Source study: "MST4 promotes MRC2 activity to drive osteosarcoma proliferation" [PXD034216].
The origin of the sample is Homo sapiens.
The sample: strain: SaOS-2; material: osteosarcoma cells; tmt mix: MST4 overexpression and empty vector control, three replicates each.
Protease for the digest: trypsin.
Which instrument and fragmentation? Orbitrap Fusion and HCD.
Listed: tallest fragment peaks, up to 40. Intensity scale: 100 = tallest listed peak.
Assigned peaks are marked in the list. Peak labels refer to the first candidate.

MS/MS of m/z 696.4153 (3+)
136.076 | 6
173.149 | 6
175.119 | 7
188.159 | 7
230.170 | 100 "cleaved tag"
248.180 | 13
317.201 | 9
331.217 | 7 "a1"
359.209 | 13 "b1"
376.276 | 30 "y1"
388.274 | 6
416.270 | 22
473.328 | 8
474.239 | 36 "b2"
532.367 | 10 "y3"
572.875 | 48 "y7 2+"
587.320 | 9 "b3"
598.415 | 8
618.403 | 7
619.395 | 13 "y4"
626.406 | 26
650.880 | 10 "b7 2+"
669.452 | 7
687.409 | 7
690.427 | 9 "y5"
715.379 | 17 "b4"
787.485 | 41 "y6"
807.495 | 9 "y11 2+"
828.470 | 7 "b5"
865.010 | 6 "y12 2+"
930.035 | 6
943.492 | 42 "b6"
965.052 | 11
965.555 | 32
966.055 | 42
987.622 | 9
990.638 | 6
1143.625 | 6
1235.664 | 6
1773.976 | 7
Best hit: [+229.1629]-EDLQLDK[+229.1629]PASGVK[+229.1629] (firm, 99%)
Modified residues: a TMT 6/10/11-plex tag on the N-terminus, a TMT 6/10/11-plex tag on K7 and a TMT 6/10/11-plex tag on K13 | Monoisotopic mass: 2086.2243 Da | Precursor mass error: -0.1 ppm | Share of listed intensity explained: 61% | Bond coverage: 11 of 12 | Protein: General transcription factor II-I (GTF2I, P78347) | Residues: 444-456 | Organism: Homo sapiens